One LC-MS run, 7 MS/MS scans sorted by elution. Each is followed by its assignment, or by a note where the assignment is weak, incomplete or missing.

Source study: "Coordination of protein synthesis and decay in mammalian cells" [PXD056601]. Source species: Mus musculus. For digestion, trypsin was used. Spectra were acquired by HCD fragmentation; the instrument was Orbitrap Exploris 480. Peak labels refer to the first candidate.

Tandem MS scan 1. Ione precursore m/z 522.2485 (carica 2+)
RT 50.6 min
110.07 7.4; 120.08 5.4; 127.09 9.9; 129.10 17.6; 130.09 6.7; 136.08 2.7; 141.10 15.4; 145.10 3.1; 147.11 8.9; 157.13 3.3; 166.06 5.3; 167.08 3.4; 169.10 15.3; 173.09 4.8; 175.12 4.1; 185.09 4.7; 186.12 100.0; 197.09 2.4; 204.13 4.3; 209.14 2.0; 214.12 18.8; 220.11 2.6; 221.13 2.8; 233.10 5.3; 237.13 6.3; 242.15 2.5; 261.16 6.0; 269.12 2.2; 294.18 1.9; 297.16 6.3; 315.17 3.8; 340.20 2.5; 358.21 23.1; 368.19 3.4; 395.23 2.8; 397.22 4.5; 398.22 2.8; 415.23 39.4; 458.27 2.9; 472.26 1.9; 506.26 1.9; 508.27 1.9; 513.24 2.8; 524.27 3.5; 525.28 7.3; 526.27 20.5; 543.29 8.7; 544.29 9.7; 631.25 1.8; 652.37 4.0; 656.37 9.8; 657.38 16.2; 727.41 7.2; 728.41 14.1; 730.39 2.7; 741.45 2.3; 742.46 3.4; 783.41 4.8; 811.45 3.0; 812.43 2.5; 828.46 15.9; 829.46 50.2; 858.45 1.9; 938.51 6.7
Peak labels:
y1 +K: 147.11
y2 +F: 294.18
y3 +T: 395.23
y4 +E: 524.27
y5 +K: 652.37
y6 +M: 783.41
y1-H2O: 129.10
y1-NH3: 130.09
y4-H2O: 506.26
b5-H2O: 631.25
a2: 233.10
parent-H2O++: 513.24
imm(F): 120.08
ID: EMMKETFK
Confidence in the match: 90%
Other contenders: none found
Probably co-isolated: NVTAIQGPGGK/2 at m/z 521.29, with y2 204.13, b2 214.12, y3 261.16, b3 315.17, y4 358.21, y5 415.23, y6 543.29, y7 656.37, y8 727.41, y9 828.46

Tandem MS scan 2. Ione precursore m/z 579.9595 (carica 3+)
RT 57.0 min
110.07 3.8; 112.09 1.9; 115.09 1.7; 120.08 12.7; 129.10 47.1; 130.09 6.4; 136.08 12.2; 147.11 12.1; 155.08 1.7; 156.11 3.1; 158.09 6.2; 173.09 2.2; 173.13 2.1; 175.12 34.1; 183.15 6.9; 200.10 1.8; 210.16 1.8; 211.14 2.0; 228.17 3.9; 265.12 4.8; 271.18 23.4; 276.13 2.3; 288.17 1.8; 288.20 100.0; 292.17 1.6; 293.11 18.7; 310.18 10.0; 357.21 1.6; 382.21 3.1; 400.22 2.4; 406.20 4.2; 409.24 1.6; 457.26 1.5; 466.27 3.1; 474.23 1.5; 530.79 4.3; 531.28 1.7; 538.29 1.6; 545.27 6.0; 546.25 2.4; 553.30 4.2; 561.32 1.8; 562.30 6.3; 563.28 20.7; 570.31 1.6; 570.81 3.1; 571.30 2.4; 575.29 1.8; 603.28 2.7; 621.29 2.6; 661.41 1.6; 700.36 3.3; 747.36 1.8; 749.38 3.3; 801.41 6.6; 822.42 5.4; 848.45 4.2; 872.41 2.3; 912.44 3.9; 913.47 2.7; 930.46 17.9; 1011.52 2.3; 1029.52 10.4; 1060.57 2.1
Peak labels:
y1 +K: 147.11
y7: 822.42
y10++ +AQQ: 575.29
y1-H2O: 129.10
y1-NH3: 130.09
b5-H2O: 571.30
a2: 173.09
imm(H): 110.07
imm(F): 120.08
ID: EAFQLAQQPHQNQAK
Confidence in the match: 60%
Other contenders: none found

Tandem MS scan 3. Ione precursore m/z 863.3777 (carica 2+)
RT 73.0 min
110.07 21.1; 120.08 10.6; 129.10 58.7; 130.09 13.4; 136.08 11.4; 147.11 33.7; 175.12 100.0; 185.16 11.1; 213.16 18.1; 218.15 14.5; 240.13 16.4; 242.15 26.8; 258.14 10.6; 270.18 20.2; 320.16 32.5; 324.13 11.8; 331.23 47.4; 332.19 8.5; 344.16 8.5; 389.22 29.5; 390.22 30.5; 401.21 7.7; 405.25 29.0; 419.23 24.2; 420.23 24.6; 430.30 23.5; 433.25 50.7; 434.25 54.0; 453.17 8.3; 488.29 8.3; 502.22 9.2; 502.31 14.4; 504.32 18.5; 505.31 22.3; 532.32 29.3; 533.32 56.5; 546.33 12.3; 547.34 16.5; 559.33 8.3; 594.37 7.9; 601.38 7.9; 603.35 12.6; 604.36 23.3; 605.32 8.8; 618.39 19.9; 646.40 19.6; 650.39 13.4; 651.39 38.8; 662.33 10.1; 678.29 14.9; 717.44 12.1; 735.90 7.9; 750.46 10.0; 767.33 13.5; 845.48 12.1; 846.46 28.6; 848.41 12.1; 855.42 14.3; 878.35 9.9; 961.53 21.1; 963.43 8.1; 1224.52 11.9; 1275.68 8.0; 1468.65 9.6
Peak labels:
y1 +K: 147.11
y4 +QQV: 502.31
y5 +C(+57.02): 662.33
y6 +W: 848.41
y7 +D: 963.43
b2 +KE: 258.14
b4 +ED: 502.22
b7 +FND: 878.35
y1-H2O: 129.10
y1-NH3: 130.09
b2-H2O: 240.13
imm(F): 120.08
ID: KEEDFNDWC(+57.02)QQVK
Confidence in the match: 90%
Other contenders: none found

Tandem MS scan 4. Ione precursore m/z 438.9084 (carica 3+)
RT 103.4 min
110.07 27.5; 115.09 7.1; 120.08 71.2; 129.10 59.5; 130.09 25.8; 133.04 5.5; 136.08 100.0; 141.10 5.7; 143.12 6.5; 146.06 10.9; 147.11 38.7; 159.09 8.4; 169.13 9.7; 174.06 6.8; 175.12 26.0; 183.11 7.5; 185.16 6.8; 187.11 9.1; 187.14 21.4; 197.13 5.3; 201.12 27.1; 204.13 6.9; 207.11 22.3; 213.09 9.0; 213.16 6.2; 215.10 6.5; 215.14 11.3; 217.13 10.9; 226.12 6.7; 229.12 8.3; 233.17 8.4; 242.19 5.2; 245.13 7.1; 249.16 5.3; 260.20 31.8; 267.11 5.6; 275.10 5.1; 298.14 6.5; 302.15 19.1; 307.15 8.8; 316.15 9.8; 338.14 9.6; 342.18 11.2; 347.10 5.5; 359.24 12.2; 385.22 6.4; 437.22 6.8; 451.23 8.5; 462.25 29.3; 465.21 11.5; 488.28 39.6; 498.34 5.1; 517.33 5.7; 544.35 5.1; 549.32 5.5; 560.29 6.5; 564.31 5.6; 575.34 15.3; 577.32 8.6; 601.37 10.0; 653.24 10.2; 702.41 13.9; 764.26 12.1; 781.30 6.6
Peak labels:
y1 +K: 147.11
y2 +L: 260.20
y4 +SD: 462.25
y5 +I: 575.34
b5: 577.32
y1-H2O: 129.10
y1-NH3: 130.09
y2-H2O: 242.19
a5: 549.32
int ISD-H2O: 298.14
int PFG: 302.15
int ISD: 316.15
int PFGY: 465.21
imm(F): 120.08
imm(Y): 136.08
ID: KFPFGYISDLK
Confidence in the match: 99%
Other contenders: none found

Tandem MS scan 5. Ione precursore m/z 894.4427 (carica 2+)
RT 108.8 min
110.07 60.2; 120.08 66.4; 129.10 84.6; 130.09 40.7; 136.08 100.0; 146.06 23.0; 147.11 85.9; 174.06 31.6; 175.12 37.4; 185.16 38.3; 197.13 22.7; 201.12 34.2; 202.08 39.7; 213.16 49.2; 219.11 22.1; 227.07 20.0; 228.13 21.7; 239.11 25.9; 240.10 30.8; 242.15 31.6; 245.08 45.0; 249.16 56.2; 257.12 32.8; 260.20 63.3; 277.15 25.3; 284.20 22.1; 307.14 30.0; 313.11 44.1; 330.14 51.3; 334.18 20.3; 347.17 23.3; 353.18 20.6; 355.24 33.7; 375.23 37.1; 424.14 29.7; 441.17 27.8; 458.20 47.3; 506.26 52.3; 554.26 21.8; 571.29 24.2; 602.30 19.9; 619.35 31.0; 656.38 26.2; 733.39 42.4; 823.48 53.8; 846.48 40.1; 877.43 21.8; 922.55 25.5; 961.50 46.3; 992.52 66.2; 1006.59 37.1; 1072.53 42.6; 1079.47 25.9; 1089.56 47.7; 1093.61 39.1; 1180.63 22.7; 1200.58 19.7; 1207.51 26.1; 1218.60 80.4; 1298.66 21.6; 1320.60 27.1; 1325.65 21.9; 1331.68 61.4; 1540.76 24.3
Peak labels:
y1 +K: 147.11
y2 +C(+57.02): 307.14
y8: 992.52
y11 +FAD: 1325.65
b2 +LY: 277.15
y1-H2O: 129.10
y1-NH3: 130.09
y5-H2O: 602.30
a2: 249.16
imm(F): 120.08
imm(Y): 136.08
ID: LYGEFADPFKLAEC(+57.02)K
Confidence in the match: 80%
Other contenders: none found

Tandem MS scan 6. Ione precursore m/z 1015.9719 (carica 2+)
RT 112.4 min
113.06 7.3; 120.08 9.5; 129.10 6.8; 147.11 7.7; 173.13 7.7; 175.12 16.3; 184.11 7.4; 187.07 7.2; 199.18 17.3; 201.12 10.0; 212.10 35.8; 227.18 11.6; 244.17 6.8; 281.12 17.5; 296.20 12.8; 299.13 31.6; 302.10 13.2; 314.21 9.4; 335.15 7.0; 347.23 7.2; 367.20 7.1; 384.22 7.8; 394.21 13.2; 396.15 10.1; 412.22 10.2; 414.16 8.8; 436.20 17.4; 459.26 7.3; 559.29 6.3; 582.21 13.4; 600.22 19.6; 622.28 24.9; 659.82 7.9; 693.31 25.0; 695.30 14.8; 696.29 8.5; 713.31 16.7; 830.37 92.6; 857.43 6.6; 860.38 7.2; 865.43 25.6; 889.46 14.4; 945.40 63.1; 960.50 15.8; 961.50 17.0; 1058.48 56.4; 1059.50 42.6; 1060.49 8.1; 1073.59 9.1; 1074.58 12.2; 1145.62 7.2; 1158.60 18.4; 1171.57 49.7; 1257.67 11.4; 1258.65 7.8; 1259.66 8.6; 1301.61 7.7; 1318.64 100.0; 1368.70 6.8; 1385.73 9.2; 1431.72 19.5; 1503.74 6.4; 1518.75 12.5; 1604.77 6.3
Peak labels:
y1 +R: 175.12
y2 +C(+57.02): 335.15
y3 +T: 436.20
y4 +W: 622.28
y5 +A: 693.31
y6 +H: 830.37
y7 +D: 945.40
y8 +I: 1058.48
y9 +L: 1171.57
y10 +F: 1318.64
y10++: 659.82
y11 +I: 1431.72
y12 +S: 1518.75
y14++ +PN: 865.43
b2 +AD: 187.07
b3 +D: 302.10
b6 +PNS: 600.22
b7 +I: 713.31
b8 +F: 860.38
y10-NH3: 1301.61
b6-H2O: 582.21
b7-H2O: 695.30
b7-NH3: 696.29
int SI-CO: 173.13
int PN-CO: 184.11
int SI: 201.12
int PN: 212.10
int PNS-H2O: 281.12
int PNS: 299.13
int PNSI: 412.22
int DPNS: 414.16
int PNSIF: 559.29
imm(F): 120.08
ID: ADDPNSIFLIDHAWTC(+57.02)R
Confidence in the match: 99%
Other contenders: none found
Probably co-isolated: LISLTDENALAGNEELTVK/2 at m/z 1015.53, with y1 147.11, b2 227.18, b3 314.21, y3 347.23, y8 889.46, y9 960.50, y10 1073.59, y12 1258.65

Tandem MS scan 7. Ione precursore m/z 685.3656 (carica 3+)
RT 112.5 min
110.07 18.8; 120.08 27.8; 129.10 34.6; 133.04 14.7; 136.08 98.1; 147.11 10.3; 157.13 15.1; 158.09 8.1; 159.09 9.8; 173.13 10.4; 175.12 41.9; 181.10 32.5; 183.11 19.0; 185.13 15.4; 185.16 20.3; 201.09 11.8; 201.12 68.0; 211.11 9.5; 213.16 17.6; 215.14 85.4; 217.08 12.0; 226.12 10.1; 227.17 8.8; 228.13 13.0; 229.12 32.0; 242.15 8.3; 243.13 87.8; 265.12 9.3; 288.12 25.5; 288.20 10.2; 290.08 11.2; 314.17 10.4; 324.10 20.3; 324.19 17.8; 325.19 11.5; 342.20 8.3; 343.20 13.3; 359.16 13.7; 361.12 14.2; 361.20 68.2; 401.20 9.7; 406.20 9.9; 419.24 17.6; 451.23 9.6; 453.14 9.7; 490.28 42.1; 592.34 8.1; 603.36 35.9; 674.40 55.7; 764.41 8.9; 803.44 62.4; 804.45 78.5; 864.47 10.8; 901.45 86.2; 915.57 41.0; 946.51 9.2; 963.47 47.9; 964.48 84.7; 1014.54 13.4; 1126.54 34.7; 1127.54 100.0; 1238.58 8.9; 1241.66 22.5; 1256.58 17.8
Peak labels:
y1 +R: 175.12
y2 +W: 361.20
y7: 901.45
y7++: 451.23
y8 +I: 1014.54
y10 +LN: 1241.66
b2 +EV: 229.12
b3 +L: 342.20
y1-NH3: 158.09
b2-H2O: 211.11
b3-H2O: 324.19
a2: 201.12
int ASE: 288.12
int EAI: 314.17
int NIP: 325.19
int ASEA: 359.16
int LASE: 401.20
imm(W): 159.09
ID: EVLASEAILNIPEKADWR
Confidence in the match: 90%
Other contenders: none found